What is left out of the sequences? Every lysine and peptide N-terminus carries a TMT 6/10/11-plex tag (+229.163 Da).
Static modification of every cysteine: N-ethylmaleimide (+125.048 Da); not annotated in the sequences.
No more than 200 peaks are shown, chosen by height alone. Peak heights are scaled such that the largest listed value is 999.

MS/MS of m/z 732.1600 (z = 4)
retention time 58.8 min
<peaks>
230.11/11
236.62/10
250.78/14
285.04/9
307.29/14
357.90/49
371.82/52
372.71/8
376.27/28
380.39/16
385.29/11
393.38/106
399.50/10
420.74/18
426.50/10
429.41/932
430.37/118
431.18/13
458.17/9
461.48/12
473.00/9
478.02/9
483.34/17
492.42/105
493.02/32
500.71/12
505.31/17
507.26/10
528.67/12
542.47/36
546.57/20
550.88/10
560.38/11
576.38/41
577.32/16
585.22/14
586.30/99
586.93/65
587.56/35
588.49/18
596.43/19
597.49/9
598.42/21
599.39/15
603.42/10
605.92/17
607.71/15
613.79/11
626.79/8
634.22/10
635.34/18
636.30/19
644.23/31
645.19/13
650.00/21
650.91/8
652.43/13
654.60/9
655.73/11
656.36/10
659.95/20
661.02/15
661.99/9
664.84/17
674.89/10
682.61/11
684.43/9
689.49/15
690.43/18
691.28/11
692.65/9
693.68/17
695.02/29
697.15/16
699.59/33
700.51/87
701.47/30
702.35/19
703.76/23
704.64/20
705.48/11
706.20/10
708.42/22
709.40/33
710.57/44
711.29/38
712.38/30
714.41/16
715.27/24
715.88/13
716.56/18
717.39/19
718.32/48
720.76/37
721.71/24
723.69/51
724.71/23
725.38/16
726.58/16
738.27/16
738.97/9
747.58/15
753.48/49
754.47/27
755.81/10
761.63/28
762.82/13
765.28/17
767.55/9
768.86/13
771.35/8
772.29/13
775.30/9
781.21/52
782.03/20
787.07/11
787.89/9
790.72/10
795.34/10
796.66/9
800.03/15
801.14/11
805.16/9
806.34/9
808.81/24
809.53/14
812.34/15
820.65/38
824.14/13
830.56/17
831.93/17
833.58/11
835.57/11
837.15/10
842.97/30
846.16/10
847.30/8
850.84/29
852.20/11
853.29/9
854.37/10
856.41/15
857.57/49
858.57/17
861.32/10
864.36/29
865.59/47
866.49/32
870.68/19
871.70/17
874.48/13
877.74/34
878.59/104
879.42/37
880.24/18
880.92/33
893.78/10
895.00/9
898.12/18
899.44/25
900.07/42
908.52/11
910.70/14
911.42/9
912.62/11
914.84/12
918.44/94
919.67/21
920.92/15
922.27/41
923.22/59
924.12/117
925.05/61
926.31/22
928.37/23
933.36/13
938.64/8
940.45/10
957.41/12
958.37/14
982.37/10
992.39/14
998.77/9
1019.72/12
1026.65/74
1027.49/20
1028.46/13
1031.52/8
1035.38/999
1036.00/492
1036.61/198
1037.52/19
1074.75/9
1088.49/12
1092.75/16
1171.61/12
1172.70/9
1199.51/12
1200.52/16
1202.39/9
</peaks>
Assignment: NRIEDPEINSIEDVKEGQLLR
Estimated probability: 99%
Molecular formula: C120[13C]8H215N33[15N]2O42
Intensity explained: 34%
Bond coverage: 7 of 20
Protein: Protein RRP5 homolog (Pdcd11, Q6NS46)
Residues: 1319-1339
Identified fragments: 429.41: b5(2+), 586.30: y5, 708.42: y10(2+), 715.27: y6, 820.65: b12(2+), 857.57: b5, 858.57: b5 iso1, 865.59: y13(2+), 918.44: b14-H2O(2+), 922.27: y14(2+), 1035.38: y16(2+)

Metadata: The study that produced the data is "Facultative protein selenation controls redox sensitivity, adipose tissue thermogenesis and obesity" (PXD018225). Material from Mus musculus was analysed. Digest: trypsin. Instrument: LTQ Orbitrap Velos; fragmentation: CID. Low-resolution MS/MS; allow 0.5 m/z on fragment masses.